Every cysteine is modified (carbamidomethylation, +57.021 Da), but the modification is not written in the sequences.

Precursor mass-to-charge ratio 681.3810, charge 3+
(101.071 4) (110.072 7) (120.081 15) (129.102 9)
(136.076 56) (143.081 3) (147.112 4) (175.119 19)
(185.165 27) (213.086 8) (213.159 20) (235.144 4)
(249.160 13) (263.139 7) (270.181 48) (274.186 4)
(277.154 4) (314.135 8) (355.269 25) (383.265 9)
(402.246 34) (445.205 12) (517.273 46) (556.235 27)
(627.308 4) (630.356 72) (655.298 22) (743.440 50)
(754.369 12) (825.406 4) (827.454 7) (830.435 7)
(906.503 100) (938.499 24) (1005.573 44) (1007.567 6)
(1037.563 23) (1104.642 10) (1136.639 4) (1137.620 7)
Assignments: 175.119 [y1], 274.186 [y2], 402.246 [y3], 517.273 [y4], 630.356 [y5], 743.440 [y6], 906.503 [y7], 1005.573 [y8], 1104.642 [y9], 830.435 [y15 2+], 213.159 [b2], 270.181 [b3], 383.265 [b4], 938.499 [b10], 1037.563 [b11], 1136.639 [b12], 185.165 [a2], 355.269 [a4], 213.086 [internal-PD], 235.144 [internal-VY-CO], 249.160 [internal-YI-CO], 263.139 [internal-VY], 277.154 [internal-YI], 314.135 [internal-PDT], 556.235 [internal-PDTGGQ], 101.071 [immonium Q], 136.076 [immonium Y]
Putative peptide: VLGLPDTGGQVVYILDQVR
Confidence: very high
Share of listed intensity explained: 86%
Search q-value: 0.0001
Source protein: Sucrose synthase (SHCRBa_119_B13_R_140, A0A059Q181)
Residues: 298-316
Neutral mass: 2041.121 Da
Residues the ladder does not order: V1-L2, P5-Q10

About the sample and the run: Protein digestion was performed with trypsin. Measurements were performed with Q Exactive as the instrument.